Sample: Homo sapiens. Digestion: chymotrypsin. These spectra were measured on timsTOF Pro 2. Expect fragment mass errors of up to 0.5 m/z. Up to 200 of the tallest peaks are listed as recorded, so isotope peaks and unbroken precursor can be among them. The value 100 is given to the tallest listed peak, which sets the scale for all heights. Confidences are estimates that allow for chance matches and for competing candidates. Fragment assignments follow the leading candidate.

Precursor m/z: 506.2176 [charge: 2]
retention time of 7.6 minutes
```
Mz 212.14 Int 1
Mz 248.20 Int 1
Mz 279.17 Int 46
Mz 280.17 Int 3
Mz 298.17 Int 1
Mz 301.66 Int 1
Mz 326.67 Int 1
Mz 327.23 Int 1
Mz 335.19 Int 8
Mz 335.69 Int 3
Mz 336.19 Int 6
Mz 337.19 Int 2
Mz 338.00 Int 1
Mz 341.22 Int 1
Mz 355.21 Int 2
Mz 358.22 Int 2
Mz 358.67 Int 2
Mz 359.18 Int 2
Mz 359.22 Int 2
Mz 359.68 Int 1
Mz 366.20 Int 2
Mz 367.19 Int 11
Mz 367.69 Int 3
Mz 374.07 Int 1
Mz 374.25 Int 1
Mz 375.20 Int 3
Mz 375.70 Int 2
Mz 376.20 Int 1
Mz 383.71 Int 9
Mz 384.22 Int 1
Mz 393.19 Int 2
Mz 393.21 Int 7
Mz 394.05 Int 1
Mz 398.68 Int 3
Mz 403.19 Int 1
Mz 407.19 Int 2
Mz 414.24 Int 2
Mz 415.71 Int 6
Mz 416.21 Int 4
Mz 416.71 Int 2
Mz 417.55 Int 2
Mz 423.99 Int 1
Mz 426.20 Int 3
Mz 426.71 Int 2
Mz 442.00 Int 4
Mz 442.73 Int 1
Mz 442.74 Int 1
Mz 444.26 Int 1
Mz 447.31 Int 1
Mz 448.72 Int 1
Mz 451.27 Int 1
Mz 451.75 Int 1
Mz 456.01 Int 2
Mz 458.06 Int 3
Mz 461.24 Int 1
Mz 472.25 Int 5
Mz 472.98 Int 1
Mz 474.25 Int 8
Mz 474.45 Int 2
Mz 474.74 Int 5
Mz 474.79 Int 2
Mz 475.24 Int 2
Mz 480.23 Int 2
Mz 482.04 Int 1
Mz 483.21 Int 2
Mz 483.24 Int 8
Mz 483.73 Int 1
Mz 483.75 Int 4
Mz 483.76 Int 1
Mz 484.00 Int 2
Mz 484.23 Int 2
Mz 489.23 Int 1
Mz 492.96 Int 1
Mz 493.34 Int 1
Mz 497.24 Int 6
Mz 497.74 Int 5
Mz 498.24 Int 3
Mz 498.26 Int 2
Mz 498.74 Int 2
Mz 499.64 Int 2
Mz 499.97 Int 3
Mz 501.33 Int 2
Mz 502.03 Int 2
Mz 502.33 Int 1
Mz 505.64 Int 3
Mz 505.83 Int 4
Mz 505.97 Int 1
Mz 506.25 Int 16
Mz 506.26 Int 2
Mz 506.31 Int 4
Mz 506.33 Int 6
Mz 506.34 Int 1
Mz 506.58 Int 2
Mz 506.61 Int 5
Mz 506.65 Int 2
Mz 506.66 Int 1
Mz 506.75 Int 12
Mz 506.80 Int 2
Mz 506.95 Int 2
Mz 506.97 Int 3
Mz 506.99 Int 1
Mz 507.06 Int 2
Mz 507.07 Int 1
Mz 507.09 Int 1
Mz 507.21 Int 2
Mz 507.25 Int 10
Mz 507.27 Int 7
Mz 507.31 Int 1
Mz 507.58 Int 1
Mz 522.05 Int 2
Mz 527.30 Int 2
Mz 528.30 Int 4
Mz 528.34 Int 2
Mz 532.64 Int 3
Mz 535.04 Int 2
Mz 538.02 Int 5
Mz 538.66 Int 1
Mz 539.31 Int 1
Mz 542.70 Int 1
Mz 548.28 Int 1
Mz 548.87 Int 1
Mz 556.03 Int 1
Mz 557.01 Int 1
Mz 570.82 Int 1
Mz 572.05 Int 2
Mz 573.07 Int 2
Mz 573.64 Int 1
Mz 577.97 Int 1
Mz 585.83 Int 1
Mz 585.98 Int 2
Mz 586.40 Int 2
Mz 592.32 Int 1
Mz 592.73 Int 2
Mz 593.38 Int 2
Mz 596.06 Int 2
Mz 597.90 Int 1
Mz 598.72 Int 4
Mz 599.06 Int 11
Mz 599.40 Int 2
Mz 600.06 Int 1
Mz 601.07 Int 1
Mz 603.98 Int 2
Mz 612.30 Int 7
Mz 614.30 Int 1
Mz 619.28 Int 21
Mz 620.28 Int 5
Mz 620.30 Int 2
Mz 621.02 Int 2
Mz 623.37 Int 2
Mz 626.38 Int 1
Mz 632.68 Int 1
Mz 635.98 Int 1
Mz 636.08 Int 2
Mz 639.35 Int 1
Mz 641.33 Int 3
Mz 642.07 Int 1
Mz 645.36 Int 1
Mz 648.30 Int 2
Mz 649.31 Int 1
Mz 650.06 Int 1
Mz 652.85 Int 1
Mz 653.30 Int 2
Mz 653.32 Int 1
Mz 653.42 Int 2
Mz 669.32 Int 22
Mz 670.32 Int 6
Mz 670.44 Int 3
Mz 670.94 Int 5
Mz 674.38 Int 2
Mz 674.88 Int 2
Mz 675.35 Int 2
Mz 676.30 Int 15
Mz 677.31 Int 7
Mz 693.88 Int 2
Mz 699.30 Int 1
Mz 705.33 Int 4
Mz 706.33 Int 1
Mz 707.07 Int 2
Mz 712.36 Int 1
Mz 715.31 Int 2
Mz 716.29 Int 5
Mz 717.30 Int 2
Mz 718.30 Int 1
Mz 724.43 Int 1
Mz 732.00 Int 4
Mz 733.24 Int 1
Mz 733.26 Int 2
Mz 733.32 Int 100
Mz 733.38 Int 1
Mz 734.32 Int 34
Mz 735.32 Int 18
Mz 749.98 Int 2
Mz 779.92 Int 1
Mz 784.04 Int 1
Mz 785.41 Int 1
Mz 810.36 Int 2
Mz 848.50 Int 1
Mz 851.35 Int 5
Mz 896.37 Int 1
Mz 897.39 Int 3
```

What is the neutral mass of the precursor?
It comes to 1010.421 Da, via (m/z − 1.00728) × 2.

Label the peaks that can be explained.
y2: 279.17
y3: 336.19
b4: 358.22
b8²⁺: 367.19
y4-H2O: 375.20
y4: 393.21
y4 13C: 394.05
b5: 472.25
b6: 619.28
b6 13C: 620.28
b7: 676.30
b7 13C: 677.31
b8-NH3: 716.29
b8-NH3 13C: 717.30
b8: 733.32
y8: 897.39

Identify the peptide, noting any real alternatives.
GGSRNM(ox)GGPY - 99%

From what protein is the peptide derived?
Heterogeneous nuclear ribonucleoproteins A2/B1 (HNRNPA2B1, P22626), residues 322 to 331.

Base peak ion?
m/z 733.32 is b8: the first 8 residues (GGSRNMGG), charge 1+.

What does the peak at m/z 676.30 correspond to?
m/z 676.30 is b7: the first 7 residues (GGSRNMG), charge 1+.